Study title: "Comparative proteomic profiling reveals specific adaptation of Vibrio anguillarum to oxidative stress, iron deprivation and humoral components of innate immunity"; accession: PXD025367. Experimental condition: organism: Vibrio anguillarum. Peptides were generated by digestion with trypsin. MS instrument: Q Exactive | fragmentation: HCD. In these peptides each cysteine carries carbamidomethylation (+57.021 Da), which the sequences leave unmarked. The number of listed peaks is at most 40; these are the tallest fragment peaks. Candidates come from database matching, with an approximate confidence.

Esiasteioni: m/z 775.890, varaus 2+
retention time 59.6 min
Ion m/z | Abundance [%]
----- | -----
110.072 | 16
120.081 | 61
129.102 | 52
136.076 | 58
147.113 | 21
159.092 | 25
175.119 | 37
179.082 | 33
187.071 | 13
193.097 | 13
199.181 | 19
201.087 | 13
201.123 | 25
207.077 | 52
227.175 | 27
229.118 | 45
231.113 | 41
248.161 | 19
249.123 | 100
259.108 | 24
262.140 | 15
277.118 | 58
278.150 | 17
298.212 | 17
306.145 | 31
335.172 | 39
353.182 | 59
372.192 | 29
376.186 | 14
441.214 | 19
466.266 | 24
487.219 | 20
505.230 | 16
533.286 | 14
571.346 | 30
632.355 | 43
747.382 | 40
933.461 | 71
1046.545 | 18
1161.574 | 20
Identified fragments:
175.119,y1
533.286,y4
632.355,y5
747.382,y6
933.461,y7
1046.545,y8
1161.574,y9
277.118,b2
505.230,b4
259.108,b2-H2O
372.192,b3-H2O
487.219,b4-H2O
249.123,a2
201.123,int. LD-CO
229.118,int. LD
376.186,int. FLD
120.081,imm. F
159.092,imm. W
Match: EFLDIWDVNMLR (secure)
PTMs: none | Theoretical neutral mass: 1549.7599 Da | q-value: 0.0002 | Measured neutral mass: 1549.765 Da | Order not fixed by the main ion series: E1-F2, N9-L11